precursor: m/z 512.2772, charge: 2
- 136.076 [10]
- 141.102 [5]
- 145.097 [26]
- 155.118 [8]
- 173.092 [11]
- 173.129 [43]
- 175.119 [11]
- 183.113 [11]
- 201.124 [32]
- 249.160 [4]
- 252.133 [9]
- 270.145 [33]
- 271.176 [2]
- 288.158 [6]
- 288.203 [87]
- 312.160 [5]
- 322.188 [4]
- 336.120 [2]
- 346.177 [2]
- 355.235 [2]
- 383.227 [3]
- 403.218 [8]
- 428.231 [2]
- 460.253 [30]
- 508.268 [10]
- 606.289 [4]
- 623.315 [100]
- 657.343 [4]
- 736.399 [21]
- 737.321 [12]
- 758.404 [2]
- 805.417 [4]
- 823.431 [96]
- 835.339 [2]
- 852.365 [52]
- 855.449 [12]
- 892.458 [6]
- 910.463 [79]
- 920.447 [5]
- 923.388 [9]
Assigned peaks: 175.119 is y1; 288.203 is y2; 460.253 is y4; 623.315 is y5; 312.160 is y5 2+; 736.399 is y6; 823.431 is y7; 910.463 is y8; 201.124 is b2; 288.158 is b3; 271.176 is y2-NH3; 606.289 is y5-NH3; 805.417 is y7-H2O; 403.218 is y7-H2O 2+; 892.458 is y8-H2O; 183.113 is b2-H2O; 270.145 is b3-H2O; 383.227 is b4-H2O; 173.129 is a2; 336.120 is internal-YGD; 136.076 is imm(Y)
Best match: LSSLYGDIR (0.99)
Modified residues: none; Elemental formula: C45H74N12O15; Monoisotopic mass: 1022.5397 Da; Precursor mass error: +0.2 ppm; Share of listed intensity explained: 77%; Backbone bonds with an ion: 7 of 8; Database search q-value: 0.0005; Protein match: Dedicator of cytokinesis protein 1 isoform X1 (LOC113495489, A0A7E5VP45); Position in protein: 1110-1118; Species: Trichoplusia ni; Measured neutral mass: 1022.540 Da; Order not shown by the fragments: G6-D7

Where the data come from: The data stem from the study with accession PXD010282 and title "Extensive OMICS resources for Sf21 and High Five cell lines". The study covers Spodoptera frugiperda and Trichoplusia ni. Recorded for this sample: strain: High Five; material: cells; extract: tryptic peptides, high pH reversed-phase prefractionated; method: MaxQuant Andromeda peak list, HCD FTMS. The protease used was trypsin. Processing: isotope clusters collapsed and converted to charge 1; other peaks left as measured.